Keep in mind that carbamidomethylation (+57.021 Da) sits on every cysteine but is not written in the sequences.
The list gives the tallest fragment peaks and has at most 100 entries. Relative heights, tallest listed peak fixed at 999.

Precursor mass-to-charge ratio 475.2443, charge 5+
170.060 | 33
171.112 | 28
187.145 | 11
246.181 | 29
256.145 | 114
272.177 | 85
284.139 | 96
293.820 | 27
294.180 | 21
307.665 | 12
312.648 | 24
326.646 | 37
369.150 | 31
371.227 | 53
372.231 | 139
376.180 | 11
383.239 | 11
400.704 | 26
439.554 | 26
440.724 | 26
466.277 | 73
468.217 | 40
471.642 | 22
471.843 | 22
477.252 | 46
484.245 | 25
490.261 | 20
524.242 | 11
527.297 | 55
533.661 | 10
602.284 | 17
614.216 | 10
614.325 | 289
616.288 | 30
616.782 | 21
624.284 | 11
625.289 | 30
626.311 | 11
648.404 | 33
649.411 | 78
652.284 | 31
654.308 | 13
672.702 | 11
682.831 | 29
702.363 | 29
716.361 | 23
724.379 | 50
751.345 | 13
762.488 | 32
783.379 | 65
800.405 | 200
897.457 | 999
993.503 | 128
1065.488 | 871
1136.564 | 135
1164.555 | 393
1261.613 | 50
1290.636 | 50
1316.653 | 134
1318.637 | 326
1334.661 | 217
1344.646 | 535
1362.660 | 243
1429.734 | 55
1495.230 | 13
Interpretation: IGSSLIAQAADVPTLPWSGSHVK and a calcium ion in place of two protons (+37.947 Da), position not fixed by the fragments (90%)
Precursor neutral mass: 2371.185 Da
Marked peaks: b2 = 171.11 | y2 = 246.18 | PW-CO internal = 256.15 | PW internal = 284.14 | y6++ = 307.67 | SGSH internal = 369.15 | y3 = 383.24 | y7++ = 400.70 | y8-NH3++ = 440.72 | precursor-H2O^5 = 471.64 | precursor-NH3^5 = 471.84 | y5 = 527.30 | y6 = 614.33 | PWSGSH internal = 652.28 | y7-NH3 = 783.38 | y7 = 800.41 | y8 = 897.46 | y9-NH3 = 993.50 | b11 = 1065.49 | a12 = 1136.56 | b12 = 1164.56 | b13 = 1261.61 | a14 = 1334.66 | b14-H2O = 1344.65 | b14 = 1362.66

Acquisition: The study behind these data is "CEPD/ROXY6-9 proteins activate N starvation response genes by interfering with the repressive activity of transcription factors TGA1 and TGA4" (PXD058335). The analysed material came from Arabidopsis thaliana. Conditions of this sample: strain: Col-0; material: root; treatment: biotin 150 µM, 1 h; extract: streptavidin pull-down of biotinylated proteins. The peptides come from proteins digested with trypsin. Data were collected on Q Exactive HF. Note that fragments of known charge are reported as if singly charged.